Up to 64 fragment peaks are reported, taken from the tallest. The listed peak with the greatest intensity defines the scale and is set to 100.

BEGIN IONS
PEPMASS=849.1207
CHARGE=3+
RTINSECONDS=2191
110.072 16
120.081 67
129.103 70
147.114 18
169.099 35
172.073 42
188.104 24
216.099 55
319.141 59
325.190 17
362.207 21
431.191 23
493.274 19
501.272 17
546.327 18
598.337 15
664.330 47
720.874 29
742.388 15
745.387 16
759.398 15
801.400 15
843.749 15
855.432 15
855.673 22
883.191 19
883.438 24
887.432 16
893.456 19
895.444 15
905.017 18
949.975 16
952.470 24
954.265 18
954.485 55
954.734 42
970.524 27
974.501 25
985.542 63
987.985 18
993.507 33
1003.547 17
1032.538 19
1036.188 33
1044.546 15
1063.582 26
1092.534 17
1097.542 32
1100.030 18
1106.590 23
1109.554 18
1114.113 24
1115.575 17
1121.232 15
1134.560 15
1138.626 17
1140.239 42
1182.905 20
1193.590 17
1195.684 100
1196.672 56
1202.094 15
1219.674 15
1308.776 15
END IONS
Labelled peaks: imm. F 120.081 | y1-H2O 129.103 | y1 147.114 | b2 172.073 | b3 319.141 | y3 362.207 | y9++ 493.274 | y5 546.327 | y11++ 598.337 | y17++ 905.017 | y18++ 970.524 | y9 985.542 | y20++ 1063.582 | y21++ 1114.113 | y11 1195.684 | y12 1308.776
Shortlist:
1. NGFTSVMIDGSKLPLPDNIALTNK - fairly confident
Modified residues: none; Molecular formula: C112H185N29O36S; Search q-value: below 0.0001; Protein: D-tagatose-1,6-bisphosphate aldolase subunit GatY (DEACI_0378, A0A8S0WVP0); Residues: 96-119; Species: Acididesulfobacillus acetoxydans; Measured neutral mass: 2544.340 Da; Residues the ladder does not order: N1-G2, S5-V6, I8-K12, P14-L15, P16-I19, A20-L21, T22-N23

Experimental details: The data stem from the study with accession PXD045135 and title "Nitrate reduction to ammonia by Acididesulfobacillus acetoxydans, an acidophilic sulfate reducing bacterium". The origin of the sample is Acididesulfobacillus acetoxydans. Conditions of this sample: strain: DSM 29876; material: cells; medium: anoxic basal medium with glycerol and yeast extract; time: mid-exponential phase; treatment: nitrate as electron acceptor (20 mM nitrate). The peptides come from proteins digested with trypsin. Which instrument and fragmentation? Orbitrap Exploris 480 and HCD.